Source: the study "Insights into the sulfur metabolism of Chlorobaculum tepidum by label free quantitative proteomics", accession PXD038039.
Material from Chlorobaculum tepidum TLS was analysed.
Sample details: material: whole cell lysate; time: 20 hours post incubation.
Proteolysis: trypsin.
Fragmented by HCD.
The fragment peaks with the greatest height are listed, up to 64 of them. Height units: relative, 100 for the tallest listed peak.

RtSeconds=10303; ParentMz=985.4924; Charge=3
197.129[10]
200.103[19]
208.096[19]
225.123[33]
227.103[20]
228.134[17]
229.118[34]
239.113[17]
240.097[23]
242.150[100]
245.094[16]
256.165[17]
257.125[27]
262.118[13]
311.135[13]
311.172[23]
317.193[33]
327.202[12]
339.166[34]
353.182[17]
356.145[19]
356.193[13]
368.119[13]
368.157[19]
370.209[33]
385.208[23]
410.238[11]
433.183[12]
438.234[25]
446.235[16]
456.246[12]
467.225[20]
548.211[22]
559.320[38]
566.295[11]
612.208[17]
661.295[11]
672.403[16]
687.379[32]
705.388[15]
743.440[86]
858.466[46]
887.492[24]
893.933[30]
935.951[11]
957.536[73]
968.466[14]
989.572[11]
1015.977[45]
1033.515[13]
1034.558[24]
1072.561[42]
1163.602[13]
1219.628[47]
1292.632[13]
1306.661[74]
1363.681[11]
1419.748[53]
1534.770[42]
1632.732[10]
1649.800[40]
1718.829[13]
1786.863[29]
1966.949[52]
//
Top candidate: LQQAGVVEVPM[Oxidation]HDDLSFDVDAIIEAAR
Certainty: near certain, 99%
Lower-ranked matches: none
Modified residues: oxidation on M11 | Monoisotopic mass: 2953.4491 Da | Precursor error: +2.1 ppm | Intensity explained: 69% | Bond coverage: 17 of 26 | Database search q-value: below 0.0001 | Protein: Histidinol-phosphate aminotransferase (hisC, Q8KD01) | Residues: 116-142 | Organism: Chlorobaculum tepidum | Measured neutral mass: 2953.455 Da | Stretches of unproven order: L1-Q2, A4-V9, P10-M11, A25-R27
Assignments:
197.129  internal-VP
200.103  internal-QA
225.123  b2-NH3
228.134  internal-AGV
229.118  internal-VE
242.150  b2
245.094  internal-PM[Oxidation]
256.165  internal-GVV
257.125  internal-QQ
317.193  y3
327.202  internal-AGVV
353.182  b3-NH3
356.193  internal-QAGV
368.119  internal-HDD
370.209  b3
385.208  internal-GVVE
446.235  y4
559.320  y5
612.208  internal-PM[Oxidation]HDD
672.403  y6
743.440  y7
858.466  y8
893.933  y16 2+
957.536  y9
1015.977  y18 2+
1072.561  y10
1219.628  y11
1306.661  y12
1419.748  y13
1534.770  y14
1649.800  y15
1786.863  y16
1966.949  y18-CH4SO